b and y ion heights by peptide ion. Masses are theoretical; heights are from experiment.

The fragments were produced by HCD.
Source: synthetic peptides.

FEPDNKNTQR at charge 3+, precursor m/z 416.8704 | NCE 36
175.119=49% y1
277.118=21% b2
303.178=17% y2
323.685=10% y5^2
380.707=21% y6^2
404.225=46% y3
438.220=14% y7^2
486.746=27% y8^2
518.268=100% y4
551.268=8% y9^2
646.363=35% y5
760.406=62% y6
875.433=68% y7

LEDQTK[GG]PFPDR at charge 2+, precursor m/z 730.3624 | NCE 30
175.119=11% y1
243.134=12% b2
290.146=2% y2
358.161=6% b3
387.199=26% y3
437.233=2% y6^2
486.219=3% b4
487.756=2% y7^2
534.267=5% y4
551.786=1% y8^2
587.267=7% b5
609.299=6% y9^2
631.320=100% y5
829.405=8% b6
873.458=20% y6
974.505=23% y7
1073.526=2% b8
1102.564=6% y8
1217.591=16% y9
1285.606=1% b10
1346.634=1% y10

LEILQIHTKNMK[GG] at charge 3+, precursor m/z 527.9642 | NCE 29
243.134=62% b2
261.156=29% y1
356.218=10% b3
392.196=11% y2
436.724=7% y6^2
493.266=4% y7^2
506.239=7% y3
557.295=15% y8^2
613.837=51% y9^2
634.334=7% y4
661.368=13% b11^2
670.379=100% y10^2
734.901=52% y11^2
735.382=49% y5
872.441=29% y6
985.525=15% y7
1113.583=4% y8

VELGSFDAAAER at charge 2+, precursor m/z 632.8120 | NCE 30
175.119=6% y1
229.118=100% b2
304.162=4% y2
342.202=7% b3
375.199=7% y3
390.188=2% y7^2
399.224=3% b4
433.704=3% y8^2
446.236=12% y4
486.256=2% b5
517.273=25% y5
518.757=11% y10^2
583.278=2% y11^2
633.324=32% b6
779.368=27% y7
866.400=26% y8
923.422=89% y9
1036.506=68% y10
1165.548=7% y11

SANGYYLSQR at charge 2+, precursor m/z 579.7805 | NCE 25
159.076=21% b2
175.119=2% y1
273.119=2% b3
303.178=4% y2
330.141=13% b4
390.210=34% y3
493.204=4% b5
500.746=21% y8^2
503.294=43% y4
666.357=100% y5
829.420=30% y6
886.442=45% y7
1000.485=34% y8

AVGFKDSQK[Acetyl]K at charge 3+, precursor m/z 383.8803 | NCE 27
147.113=10% y1
171.113=14% b2
228.134=1% b3
317.218=10% y2
388.219=32% y6^2
445.277=2% y3
461.753=9% y7^2
490.264=100% y8^2
532.309=12% y4
539.798=13% y9^2
647.336=39% y5
775.431=16% y6
833.415=4% b8

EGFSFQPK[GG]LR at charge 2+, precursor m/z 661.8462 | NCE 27
175.119=8% y1
187.071=7% b2
288.203=5% y2
334.140=6% b3
421.172=5% b4
451.764=2% y6^2
495.280=4% y7^2
530.341=2% y3
568.240=2% b5
568.814=5% y8^2
597.325=2% y9^2
627.394=100% y4
696.299=6% b6
755.452=37% y5
902.521=24% y6
989.553=28% y7
1136.621=2% y8
1193.643=5% y9

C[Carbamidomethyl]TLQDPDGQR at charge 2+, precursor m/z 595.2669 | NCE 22
175.119=6% y1
262.086=53% b2
360.199=17% y3
375.170=31% b3
408.186=3% y7^2
464.728=12% y8^2
475.226=7% y4
503.228=32% b4
515.252=5% y9^2
572.279=100% y5
618.255=46% b5
687.306=71% y6
815.364=66% y7
830.335=5% b7
928.448=59% y8
1015.415=4% b9
1029.496=4% y9

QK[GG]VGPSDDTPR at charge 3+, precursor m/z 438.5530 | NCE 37
136.589=2% y2^2
175.119=46% y1
272.172=70% y2
356.193=4% b6^2
371.204=18% b2
373.219=95% y3
394.183=7% y7^2
471.220=7% b8^2
488.246=85% y4
527.294=13% b4
603.273=69% y5
690.305=100% y6
787.358=9% y7
844.380=14% y8
943.448=6% y9